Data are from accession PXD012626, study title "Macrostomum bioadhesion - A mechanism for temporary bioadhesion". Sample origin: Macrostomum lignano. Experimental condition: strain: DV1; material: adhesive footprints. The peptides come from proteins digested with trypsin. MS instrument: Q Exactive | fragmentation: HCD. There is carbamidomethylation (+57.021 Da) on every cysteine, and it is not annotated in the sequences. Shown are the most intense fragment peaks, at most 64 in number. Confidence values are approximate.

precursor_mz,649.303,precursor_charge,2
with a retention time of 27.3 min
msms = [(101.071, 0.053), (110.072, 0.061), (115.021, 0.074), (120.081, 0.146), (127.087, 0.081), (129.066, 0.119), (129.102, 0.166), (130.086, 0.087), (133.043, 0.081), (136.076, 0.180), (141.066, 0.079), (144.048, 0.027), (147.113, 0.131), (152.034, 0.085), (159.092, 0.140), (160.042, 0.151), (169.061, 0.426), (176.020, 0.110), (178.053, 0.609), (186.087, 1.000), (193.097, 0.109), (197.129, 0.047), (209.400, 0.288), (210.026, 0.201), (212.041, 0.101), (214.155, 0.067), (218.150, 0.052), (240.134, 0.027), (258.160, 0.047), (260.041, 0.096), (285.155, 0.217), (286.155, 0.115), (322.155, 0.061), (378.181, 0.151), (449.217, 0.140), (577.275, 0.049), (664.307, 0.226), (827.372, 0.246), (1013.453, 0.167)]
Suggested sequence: GQVWYSQACAK (confidence 99%)
Modified residues: only the fixed ones; Chemical formula: C57H84N16O17S; Calculated mass: 1296.5921 Da; Explained intensity: 59%; Cleavages seen: 9 of 10; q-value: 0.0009; Precursor neutral mass: 1296.591 Da
Fragment assignments: 147.113 (y(1)); 218.150 (y(2)); 378.181 (y(3)); 449.217 (y(4)); 577.275 (y(5)); 664.307 (y(6)); 827.372 (y(7)); 1013.453 (y(8)); 186.087 (b(2)); 285.155 (b(3)); 129.102 (y(1)-H2O); 130.086 (y(1)-NH3); 169.061 (b(2)-NH3); 258.160 (int(VW-CO)); 286.155 (int(VW)); 101.071 (immonium Q); 133.043 (immonium C(cam)); 136.076 (immonium Y); 159.092 (immonium W)